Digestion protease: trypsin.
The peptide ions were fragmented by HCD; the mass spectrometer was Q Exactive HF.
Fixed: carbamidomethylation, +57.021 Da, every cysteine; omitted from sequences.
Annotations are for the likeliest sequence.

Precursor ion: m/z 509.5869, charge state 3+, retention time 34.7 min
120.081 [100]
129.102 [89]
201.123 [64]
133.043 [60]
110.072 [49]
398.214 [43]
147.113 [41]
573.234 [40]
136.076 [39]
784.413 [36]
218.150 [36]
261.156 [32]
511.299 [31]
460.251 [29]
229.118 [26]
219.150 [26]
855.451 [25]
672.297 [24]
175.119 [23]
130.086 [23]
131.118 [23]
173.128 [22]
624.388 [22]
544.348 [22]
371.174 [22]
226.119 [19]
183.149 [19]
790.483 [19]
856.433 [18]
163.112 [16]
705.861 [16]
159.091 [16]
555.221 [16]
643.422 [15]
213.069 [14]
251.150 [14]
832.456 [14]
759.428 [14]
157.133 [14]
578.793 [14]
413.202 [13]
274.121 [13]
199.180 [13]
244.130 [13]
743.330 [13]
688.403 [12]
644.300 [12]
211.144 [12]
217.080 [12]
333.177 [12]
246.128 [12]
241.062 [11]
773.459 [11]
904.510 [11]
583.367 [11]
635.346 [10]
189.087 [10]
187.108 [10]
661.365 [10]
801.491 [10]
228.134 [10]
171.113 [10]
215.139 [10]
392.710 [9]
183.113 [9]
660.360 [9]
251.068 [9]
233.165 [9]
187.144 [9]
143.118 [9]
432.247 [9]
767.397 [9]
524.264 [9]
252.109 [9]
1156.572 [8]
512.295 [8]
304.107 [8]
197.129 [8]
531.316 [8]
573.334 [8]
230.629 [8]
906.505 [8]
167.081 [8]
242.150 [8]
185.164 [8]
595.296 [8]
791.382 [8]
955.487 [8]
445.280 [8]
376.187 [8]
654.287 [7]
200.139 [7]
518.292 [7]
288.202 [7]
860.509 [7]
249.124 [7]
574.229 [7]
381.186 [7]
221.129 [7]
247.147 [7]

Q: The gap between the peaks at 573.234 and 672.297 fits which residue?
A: The interval measures 99.063 and matches valine (V), residue mass 99.068.

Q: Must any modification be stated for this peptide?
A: None to report.

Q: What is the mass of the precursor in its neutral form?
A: 1525.739 Da; that is (m/z − 1.00728) times 3.

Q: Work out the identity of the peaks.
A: [(147.113, "y1 +K"), (261.156, "y2 +N"), (398.214, "y3 +H"), (511.299, "y4 +L"), (624.388, "y5 +L"), (784.413, "y6 +C"), (392.710, "y6^2"), (855.451, "y7 +A"), (1156.572, "y10 +SDV"), (578.793, "y10^2"), (371.174, "b3 +CPL"), (573.234, "b5 +SD"), (672.297, "b6 +V"), (129.102, "y1-H2O"), (130.086, "y1-NH3"), (244.130, "y2-NH3"), (381.186, "y3-NH3"), (555.221, "b5-H2O"), (654.287, "b6-H2O"), (133.043, "a1"), (413.202, "internal-PLSD"), (524.264, "internal-CLLH"), (110.072, "Imm-H")]

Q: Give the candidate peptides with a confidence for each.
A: CPLSDVACLLHNK - 99%

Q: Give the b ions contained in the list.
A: b3, b5 and b6.

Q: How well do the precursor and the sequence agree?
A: m/z calculated: 509.5866. Resulting error: +0.5 ppm.

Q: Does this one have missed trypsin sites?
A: Zero.

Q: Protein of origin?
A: Peptidase A1 domain-containing protein (pdam_00020834, A0A3M6TH93, Pocillopora damicornis), residues 105 to 117; it is shared, with other genes numbering 1.